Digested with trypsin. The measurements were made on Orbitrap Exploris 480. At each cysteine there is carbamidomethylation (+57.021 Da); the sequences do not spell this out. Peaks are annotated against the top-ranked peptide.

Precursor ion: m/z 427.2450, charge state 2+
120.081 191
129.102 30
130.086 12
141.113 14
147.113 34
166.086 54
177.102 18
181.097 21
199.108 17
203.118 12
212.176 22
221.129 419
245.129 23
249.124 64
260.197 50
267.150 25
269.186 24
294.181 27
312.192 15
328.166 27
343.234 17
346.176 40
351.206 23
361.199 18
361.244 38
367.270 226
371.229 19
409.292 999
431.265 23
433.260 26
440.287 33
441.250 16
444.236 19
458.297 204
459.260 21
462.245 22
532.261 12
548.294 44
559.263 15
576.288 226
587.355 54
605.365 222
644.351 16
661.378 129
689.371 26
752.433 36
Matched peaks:
147.113: y1
260.197: y2
361.244: y3
458.297: y4
605.365: y5
752.433: y6
249.124: b2
129.102: y1-H2O
130.086: y1-NH3
343.234: y3-H2O
440.287: y4-H2O
587.355: y5-H2O
294.181: y5-H2O²⁺
689.371: b6-H2O
221.129: a2
181.097: internal-PT-H2O
199.108: internal-PT
245.129: internal-FP
312.192: internal-PTL
328.166: internal-FPT-H2O
346.176: internal-FPT
459.260: internal-FPTL
120.081: imm. F
Potential peptides: {"TFFPTLK": "99%"}
PTMs: none
Theoretical neutral mass: 852.4745 Da
Precursor error: +1.1 ppm
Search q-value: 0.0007
Neutral mass: 852.475 Da
Stretches of unproven order: none